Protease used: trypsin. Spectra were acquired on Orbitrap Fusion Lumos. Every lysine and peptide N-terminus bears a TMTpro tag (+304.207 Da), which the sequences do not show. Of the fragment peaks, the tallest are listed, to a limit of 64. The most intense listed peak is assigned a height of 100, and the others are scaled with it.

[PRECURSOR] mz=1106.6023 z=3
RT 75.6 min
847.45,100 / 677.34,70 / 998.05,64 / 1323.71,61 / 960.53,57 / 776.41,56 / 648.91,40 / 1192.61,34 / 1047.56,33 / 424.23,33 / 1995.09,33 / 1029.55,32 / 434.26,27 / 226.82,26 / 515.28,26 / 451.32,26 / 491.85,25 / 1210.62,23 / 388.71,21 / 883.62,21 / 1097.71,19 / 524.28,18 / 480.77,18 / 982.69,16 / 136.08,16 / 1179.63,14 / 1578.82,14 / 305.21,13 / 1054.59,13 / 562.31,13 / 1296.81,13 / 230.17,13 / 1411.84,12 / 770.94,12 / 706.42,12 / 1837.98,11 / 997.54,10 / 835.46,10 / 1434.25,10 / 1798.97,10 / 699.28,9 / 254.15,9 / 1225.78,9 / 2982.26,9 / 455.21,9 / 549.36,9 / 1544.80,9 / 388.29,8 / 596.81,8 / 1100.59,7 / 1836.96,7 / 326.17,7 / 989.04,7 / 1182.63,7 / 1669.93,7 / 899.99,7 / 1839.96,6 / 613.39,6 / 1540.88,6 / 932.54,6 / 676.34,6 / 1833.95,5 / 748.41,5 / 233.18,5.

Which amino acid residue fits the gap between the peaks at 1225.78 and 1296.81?
That is a gap of 71.03, so it matches alanine (A) (residue mass 71.04).

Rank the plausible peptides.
{"EGADVAISYLPVEEEDAQDVKK": "99%"}

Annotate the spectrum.
451.32 → y1
883.62 → y2
982.69 → y3
491.85 → y3²⁺
1097.71 → y4
549.36 → y4²⁺
1225.78 → y5
613.39 → y5²⁺
1296.81 → y6
648.91 → y6²⁺
1411.84 → y7
706.42 → y7²⁺
1540.88 → y8
770.94 → y8²⁺
1669.93 → y9
835.46 → y9²⁺
1798.97 → y10
899.99 → y10²⁺
1995.09 → y12
998.05 → y12²⁺
1054.59 → y13²⁺
1179.63 → y15²⁺
434.26 → b1
562.31 → b3
677.34 → b4
776.41 → b5
847.45 → b6
960.53 → b7
1047.56 → b8
1210.62 → b9
1323.71 → b10
1434.25 → b21²⁺
989.04 → y12-H2O²⁺
1029.55 → b8-H2O
1192.61 → b9-H2O
748.41 → a5
932.54 → a7
1182.63 → a9
1100.59 → prec-H2O³⁺
326.17 → int. PVE
455.21 → int. PVEE
699.28 → int. PVEEED
136.08 → imm Y
305.21 → whole tag

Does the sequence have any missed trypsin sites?
The number of missed sites is 1: after K21.

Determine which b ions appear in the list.
b1, b3, b4, b5, b6, b7, b8, b9, b10 and b21.

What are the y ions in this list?
y1, y2, y3, y4, y5, y6, y7, y8, y9, y10, y12, y13 and y15.

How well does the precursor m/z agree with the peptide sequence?
With a calculated m/z of 1106.6026, the error comes to -0.3 ppm.